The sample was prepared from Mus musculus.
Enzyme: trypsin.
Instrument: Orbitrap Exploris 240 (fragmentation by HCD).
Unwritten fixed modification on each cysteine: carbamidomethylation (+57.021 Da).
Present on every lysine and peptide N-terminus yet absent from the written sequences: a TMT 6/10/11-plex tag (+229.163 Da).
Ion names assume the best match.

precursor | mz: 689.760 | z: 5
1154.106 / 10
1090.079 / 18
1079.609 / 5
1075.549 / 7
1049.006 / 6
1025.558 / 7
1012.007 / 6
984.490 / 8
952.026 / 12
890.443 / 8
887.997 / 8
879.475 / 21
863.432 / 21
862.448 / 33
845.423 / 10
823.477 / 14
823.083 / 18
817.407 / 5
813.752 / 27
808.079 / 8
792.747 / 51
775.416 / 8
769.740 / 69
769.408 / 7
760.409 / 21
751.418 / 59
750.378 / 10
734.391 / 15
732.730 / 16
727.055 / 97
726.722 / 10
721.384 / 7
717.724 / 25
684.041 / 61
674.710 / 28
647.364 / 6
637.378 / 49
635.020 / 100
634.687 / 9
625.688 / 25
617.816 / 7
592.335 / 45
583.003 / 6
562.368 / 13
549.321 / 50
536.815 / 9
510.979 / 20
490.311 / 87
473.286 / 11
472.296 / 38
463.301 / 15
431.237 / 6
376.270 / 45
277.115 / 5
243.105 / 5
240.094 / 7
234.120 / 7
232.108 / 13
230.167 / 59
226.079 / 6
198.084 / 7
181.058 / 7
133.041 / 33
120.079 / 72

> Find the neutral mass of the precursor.
A neutral mass of 3443.764 Da follows from (m/z − 1.00728) × 5.

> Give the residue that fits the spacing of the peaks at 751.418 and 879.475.
The gap is 128.057, which matches glutamine (Q), residue mass 128.059.

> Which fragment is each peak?
376.270 is y1 +K | 490.311 is y2 +N | 637.378 is y3 +F | 751.418 is y4 +N | 879.475 is y5 +Q | 472.296 is b5 2+ | 536.815 is b6 2+ +E | 510.979 is b8 3+ +TK | 823.477 is b9 2+ +D | 549.321 is b9 3+ | 887.997 is b10 2+ +E | 592.335 is b10 3+ | 952.026 is b11 2+ +Q | 635.020 is b11 3+ | 1025.558 is b12 2+ +F | 684.041 is b12 3+ | 1090.079 is b13 2+ +E | 727.055 is b13 3+ | 1154.106 is b14 2+ +Q | 769.740 is b14 3+ | 823.083 is b15 3+ +C | 473.286 is y2-NH3 | 734.391 is y4-NH3 | 862.448 is y5-NH3 | 243.105 is QN internal | 277.115 is FE internal | 120.079 is immonium F | 133.041 is immonium C(cam) | 230.167 is cleaved tag

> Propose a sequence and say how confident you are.
1) LGKADETKDEQFEQCVQNFNK 99%

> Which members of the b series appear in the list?
b5, b6, b8, b9, b10, b11, b12, b13, b14 and b15.